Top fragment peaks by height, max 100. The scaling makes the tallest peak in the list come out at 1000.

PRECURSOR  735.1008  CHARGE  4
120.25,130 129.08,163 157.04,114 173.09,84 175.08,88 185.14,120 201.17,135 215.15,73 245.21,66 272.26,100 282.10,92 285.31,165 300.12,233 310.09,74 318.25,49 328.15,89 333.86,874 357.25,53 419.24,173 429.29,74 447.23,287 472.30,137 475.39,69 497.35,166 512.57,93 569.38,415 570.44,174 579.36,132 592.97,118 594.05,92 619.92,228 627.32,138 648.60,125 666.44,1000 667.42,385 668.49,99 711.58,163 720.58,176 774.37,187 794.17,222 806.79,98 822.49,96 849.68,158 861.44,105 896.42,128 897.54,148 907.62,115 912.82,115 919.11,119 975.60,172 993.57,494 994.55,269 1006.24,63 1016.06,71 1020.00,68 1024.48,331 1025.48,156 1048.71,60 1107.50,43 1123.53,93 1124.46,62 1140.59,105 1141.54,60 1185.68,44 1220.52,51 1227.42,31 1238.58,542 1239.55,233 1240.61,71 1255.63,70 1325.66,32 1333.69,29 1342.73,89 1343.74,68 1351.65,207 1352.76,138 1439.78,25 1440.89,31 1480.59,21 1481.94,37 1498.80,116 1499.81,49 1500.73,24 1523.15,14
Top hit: KTSFDQDSDVDIFPSDFPTEPPSLPR (confidence 0.99)
Chemical formula: C131H193N31O46
Precursor mass error: +0.8 ppm
Organism: Homo sapiens
Fragment ions: Imm-F (120.25), y1 (175.08), y2 (272.26), y5^2 (285.31), b3-NH3 (300.12), y6^2 (333.86), b4-NH3 (447.23), y4 (472.30), y9^2 (497.35), y5 (569.38), y5 iso1 (570.44), b5 (579.36), b11^2 (619.92), y6 (666.44), y6 iso1 (667.42), y13-H2O^2 (711.58), y13^2 (720.58), y14^2 (794.17), b7 (822.49), y8 (896.42), y9-H2O (975.60), y9 (993.57), y9 iso1 (994.55), y18-H2O^2 (1006.24), b9 (1024.48), b9 iso1 (1025.48), b10 (1123.53), b10 iso1 (1124.46), y10 (1140.59), y10 iso1 (1141.54), b11-H2O (1220.52), b11 (1238.58), b11 iso1 (1239.55), y11 (1255.63), y12-NH3 (1325.66), y12 (1342.73), y12 iso1 (1343.74), b12 (1351.65), b12 iso1 (1352.76), y13 (1439.78), b13 (1498.80), b13 iso1 (1499.81)

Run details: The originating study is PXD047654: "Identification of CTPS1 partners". The sample was taken from Homo sapiens. Sample conditions: strain: HEK293T; material: cells; extract: GFP-Trap immunoprecipitate, on-bead tryptic digest. Cleaved with trypsin. The fragmentation method was HCD, and the measurements were made on Orbitrap Fusion. Fragment masses are of low resolution, good to about 0.5 m/z.